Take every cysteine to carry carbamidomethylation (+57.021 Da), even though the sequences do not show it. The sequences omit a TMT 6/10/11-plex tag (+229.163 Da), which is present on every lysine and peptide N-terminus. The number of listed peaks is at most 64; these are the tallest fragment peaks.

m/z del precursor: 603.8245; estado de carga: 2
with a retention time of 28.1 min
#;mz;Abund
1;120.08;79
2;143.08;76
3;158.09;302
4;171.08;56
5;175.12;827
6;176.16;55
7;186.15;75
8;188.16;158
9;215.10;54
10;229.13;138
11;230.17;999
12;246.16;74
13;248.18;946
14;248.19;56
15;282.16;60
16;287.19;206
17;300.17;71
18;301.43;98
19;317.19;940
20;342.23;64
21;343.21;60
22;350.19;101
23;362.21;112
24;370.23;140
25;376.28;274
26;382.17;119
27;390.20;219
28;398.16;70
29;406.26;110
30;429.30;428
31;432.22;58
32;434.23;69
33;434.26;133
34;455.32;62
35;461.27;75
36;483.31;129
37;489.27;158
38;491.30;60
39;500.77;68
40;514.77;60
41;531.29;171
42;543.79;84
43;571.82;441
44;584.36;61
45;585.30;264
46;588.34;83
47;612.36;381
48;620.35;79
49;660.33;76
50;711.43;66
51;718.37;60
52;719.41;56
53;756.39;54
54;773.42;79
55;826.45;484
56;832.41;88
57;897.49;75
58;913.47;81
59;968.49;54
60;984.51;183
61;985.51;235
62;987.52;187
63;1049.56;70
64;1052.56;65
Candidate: GM[Oxidation]IEVDAAR - 99%
Modifications: oxidation on M2
Elemental formula: C47[13C]4H88N13[15N]O17S
Calculated monoisotopic mass: 1205.6277 Da
Mass error: +5.6 ppm
Explained intensity: 51%
Backbone bonds with an ion: 8 of 8
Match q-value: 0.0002
From protein: Serine/threonine-protein kinase BRSK2 (Brsk2, Q69Z98)
Taxon: Mus musculus
Fragment matches:
m/z 175.12: y1
m/z 246.16: y2
m/z 317.19: y3
m/z 432.22: y4
m/z 531.29: y5
m/z 660.33: y6
m/z 773.42: y7
m/z 287.19: b1
m/z 434.23: b2
m/z 158.09: y1-NH3
m/z 229.13: y2-NH3
m/z 300.17: y3-NH3
m/z 756.39: y7-NH3
m/z 370.23: b2-CH4SO
m/z 483.31: b3-CH4SO
m/z 612.36: b4-CH4SO
m/z 711.43: b5-CH4SO
m/z 826.45: b6-CH4SO
m/z 897.49: b7-CH4SO
m/z 571.82: prec-CH4SO^2+
m/z 230.17: cleaved tag

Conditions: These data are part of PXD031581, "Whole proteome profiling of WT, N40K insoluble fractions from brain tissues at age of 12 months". The sample derives from Mus musculus. The sample: run type: fraction series; material: hippocampus; time: 12 months of age; extract: RIPA-insoluble fraction (8 M urea, 2% SDS); tmt mix: wild type and N40K transgenic; fraction: 36. Digestion enzyme: trypsin. Fragmentation was carried out by HCD, with Q Exactive HF as the instrument.